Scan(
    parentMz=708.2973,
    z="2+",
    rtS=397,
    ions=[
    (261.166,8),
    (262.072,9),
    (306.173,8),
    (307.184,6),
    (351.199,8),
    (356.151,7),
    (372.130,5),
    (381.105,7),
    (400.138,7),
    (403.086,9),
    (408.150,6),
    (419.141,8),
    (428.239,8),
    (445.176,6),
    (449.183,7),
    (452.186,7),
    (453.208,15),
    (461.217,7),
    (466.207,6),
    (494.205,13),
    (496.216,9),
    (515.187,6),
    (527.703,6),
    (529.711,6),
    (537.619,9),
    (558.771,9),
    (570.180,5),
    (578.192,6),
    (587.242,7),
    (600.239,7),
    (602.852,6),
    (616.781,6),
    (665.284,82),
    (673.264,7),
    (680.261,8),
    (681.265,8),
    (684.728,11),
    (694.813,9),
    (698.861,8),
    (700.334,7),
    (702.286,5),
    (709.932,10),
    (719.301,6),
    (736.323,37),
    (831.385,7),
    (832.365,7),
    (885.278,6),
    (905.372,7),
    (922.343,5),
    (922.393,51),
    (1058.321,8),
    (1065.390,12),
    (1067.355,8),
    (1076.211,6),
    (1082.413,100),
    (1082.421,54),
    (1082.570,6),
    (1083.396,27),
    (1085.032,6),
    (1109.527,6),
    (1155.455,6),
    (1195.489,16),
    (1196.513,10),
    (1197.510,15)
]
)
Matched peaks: none made
Putative IDs: no confident match

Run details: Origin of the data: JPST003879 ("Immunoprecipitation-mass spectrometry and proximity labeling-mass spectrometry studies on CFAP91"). The analysed material came from Mus musculus. Sample conditions: method: nanoLC-MS/MS, timsTOF Pro. Digestion protease: trypsin.